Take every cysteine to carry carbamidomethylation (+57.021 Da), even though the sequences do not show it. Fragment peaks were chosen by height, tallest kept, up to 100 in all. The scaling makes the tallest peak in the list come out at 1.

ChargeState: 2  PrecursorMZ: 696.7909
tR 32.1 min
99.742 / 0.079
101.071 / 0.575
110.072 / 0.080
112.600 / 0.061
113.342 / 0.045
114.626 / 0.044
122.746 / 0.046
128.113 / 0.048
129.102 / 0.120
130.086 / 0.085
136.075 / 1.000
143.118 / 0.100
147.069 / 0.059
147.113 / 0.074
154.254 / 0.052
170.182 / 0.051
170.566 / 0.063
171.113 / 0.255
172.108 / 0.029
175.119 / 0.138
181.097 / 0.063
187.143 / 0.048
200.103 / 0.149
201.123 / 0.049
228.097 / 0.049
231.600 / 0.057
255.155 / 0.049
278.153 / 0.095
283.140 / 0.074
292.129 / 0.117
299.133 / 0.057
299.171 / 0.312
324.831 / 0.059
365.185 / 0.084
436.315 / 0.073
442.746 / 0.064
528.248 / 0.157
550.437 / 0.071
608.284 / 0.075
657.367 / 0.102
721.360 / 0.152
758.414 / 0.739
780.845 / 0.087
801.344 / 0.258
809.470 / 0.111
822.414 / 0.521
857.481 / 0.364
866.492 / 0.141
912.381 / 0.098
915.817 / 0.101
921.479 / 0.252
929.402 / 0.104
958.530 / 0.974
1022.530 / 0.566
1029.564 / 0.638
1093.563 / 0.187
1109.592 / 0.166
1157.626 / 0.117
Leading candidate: GDYQQSADYSMK, near certain, 99%
Mods: none; Formula: C58H85N15O23S; Precursor error: +0.6 ppm; Explained intensity: 26%; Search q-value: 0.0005; Protein match: Putative heat shock protein 70 (Hsp70)-interacting protein (G4VMR7); Protein positions: 296-307; Species: Schistosoma mansoni
Matched peaks:
immonium Q: 101.071
y1-H2O: 129.102
y1-NH3: 130.086
immonium Y: 136.075
y1: 147.113
y2: 278.153
y3: 365.185
y4: 528.248
y7: 801.344
y8-NH3: 912.381
y8: 929.402
Probable second peptide in the scan: VAQATVTIM[Oxidation]NTAR/2 at m/z 696.37, with b2 171.113, y1 175.119, b3 299.171, y5 608.284, y6 721.360, y7 822.414, y8 921.479, y9 1022.530, y10 1093.563

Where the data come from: Species sampled: Schistosoma mansoni. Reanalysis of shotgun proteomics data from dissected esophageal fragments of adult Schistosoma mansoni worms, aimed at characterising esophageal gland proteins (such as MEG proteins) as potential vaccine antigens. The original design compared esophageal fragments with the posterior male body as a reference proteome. Experimental condition: material: esophageal fragment of adult worm; time: adult, 45 days after mouse infection. Protease for the digest: trypsin. Recorded on Q Exactive HF.